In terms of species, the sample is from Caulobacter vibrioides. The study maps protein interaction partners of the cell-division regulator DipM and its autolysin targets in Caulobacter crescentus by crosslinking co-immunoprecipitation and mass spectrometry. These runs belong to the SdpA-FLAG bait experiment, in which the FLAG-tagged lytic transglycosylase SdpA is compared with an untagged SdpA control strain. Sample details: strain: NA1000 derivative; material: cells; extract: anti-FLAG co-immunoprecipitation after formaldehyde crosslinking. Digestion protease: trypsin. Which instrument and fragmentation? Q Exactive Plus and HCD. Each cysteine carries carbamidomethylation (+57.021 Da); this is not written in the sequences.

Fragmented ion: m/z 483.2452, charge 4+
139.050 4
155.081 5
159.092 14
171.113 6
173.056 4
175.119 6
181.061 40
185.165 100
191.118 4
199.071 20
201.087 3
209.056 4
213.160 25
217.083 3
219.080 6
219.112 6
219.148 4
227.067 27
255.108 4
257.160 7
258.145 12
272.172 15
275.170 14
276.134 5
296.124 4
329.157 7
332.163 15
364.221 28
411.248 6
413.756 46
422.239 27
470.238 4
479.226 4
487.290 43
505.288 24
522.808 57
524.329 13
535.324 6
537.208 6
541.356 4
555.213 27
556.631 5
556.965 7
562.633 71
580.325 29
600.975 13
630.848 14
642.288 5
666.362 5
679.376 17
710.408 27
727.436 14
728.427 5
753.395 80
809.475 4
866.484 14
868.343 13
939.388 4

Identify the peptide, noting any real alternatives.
{"EDGDRPTDAFVWIRPR": 0.99}

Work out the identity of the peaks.
imm. W at 159.09, int(DG) at 173.06, y1 at 175.12, int(AF-CO) at 191.12, a2 at 217.08, int(AF) at 219.11, b2-H2O at 227.07, y2 at 272.17, int(GDR) at 329.16, y5^2 at 364.22, y3-NH3 at 411.25, y6^2 at 413.76, int(DRPT) at 470.24, y7^2 at 487.29, y12^3 at 505.29, y8^2 at 522.81, y4-NH3 at 524.33, y4 at 541.36, b5-H2O at 555.21, y14^3 at 562.63, y9^2 at 580.33, y15^3 at 600.98, y10^2 at 630.85, y11^2 at 679.38, y5-NH3 at 710.41, y5 at 727.44, y6-NH3 at 809.48, b8-H2O at 868.34, b9-H2O at 939.39